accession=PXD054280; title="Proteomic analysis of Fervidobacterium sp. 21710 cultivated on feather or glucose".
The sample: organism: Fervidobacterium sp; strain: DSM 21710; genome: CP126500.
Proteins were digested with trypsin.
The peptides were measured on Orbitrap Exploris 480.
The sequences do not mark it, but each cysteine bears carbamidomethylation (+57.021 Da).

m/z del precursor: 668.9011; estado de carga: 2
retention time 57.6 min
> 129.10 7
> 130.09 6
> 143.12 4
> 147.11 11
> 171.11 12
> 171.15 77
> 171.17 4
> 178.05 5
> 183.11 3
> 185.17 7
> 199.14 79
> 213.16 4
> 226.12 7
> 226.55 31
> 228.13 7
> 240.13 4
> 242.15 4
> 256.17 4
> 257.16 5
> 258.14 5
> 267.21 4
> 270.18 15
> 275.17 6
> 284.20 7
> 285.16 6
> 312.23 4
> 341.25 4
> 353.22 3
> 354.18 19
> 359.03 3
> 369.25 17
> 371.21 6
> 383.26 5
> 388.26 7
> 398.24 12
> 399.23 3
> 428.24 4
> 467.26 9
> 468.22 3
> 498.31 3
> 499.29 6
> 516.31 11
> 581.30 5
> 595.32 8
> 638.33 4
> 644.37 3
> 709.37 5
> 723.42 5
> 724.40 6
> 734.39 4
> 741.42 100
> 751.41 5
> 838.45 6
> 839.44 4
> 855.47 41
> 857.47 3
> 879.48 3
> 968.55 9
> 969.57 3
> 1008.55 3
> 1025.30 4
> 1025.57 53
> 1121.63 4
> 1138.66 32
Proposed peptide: VVIGLNPQQLQK
Certainty: 99%
Also possible: -
Mods: none
Formula: C60H105N17O17
Precursor error: +0.2 ppm
Explained intensity: 85%
Bond coverage: 10 of 11
Precursor neutral mass: 1335.788 Da
Specificity: one end was not made by the enzyme
Matched peaks:
741.42  y6
199.14  b2
171.15  a2
1025.57  y9
855.47  y7
1138.66  y10
354.18  PQQ internal
369.25  b4
270.18  VIG internal
398.24  IGLN internal
171.11  IG internal
147.11  y1
516.31  y4
467.26  PQQL internal
968.55  y8
595.32  PQQLQ internal
228.13  LN internal
284.20  IGL internal
388.26  y3
226.12  PQ internal
185.17  VI-CO internal
129.10  y1-H2O
285.16  GLN internal
499.29  y4-NH3
130.09  y1-NH3
724.40  y6-NH3
275.17  y2
838.45  y7-NH3
371.21  y6 2+
383.26  VIGL internal
258.14  y2-NH3
257.16  y2-H2O
213.16  VI internal
312.23  b3
1121.63  y10-NH3
143.12  IG-CO internal
341.25  a4
242.15  QL internal
644.37  y5
1008.55  y9-NH3
498.31  y4-H2O
468.22  NPQQ internal